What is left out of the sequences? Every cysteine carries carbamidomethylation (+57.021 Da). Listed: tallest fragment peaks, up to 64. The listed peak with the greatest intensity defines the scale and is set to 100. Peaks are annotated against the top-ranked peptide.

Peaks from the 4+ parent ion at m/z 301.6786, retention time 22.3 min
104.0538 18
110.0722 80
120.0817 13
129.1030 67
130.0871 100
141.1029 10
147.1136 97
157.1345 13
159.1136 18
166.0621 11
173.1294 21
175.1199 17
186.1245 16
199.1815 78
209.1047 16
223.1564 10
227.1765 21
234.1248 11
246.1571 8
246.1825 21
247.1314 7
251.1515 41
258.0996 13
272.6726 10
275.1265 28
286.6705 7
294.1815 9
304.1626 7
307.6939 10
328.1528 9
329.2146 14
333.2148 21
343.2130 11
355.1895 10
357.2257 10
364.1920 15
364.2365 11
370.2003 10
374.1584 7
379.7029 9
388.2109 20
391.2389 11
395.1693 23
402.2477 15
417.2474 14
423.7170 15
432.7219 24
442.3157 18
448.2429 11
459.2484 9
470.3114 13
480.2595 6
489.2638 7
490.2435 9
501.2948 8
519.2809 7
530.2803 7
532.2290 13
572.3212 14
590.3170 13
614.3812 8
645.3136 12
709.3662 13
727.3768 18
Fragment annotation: immonium H at 110.0722, y1-H2O at 129.1030, y1-NH3 at 130.0871, y1 at 147.1136, a2 at 199.1815, int HA at 209.1047, int LH-CO at 223.1564, b2 at 227.1765, y2 at 246.1825, int HH-CO at 247.1314, int LH at 251.1515, int HH at 275.1265, b5²⁺ at 307.6939, y3 at 333.2148, b6²⁺ at 343.2130, y7-H2O²⁺ at 355.1895, y7²⁺ at 364.1920, int LLH at 364.2365, int LHH at 388.2109, int HAAN(+0.98) at 395.1693, y8-H2O²⁺ at 423.7170, y8²⁺ at 432.7219, y4 at 448.2429, int LHHA at 459.2484, y9-H2O²⁺ at 480.2595, y9²⁺ at 489.2638, int LLHH at 501.2948, y5 at 519.2809, y6 at 590.3170, b5 at 614.3812, y7-H2O at 709.3662, y7 at 727.3768
Best match: ILLHHAAN(+0.98)SVK (confidence 0.99)
Modifications: deamidation on N8 | Chemical formula: C54H90N16O15 | Calculated monoisotopic mass: 1202.6772 Da | Matched intensity: 68% | Bond coverage: 9 of 10 | Protein: Succinate-semialdehyde dehydrogenase, mitochondrial (ALDH5A1, P51649) | Protein positions: 291-301 | Species: Homo sapiens | Observed mass: 1202.685 Da | Residues the ladder does not order: none

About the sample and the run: Source organism: Homo sapiens. Sample conditions: method: Q Exactive, LC-MS/MS. Protease for the digest: trypsin. The experiment used HCD for fragmentation.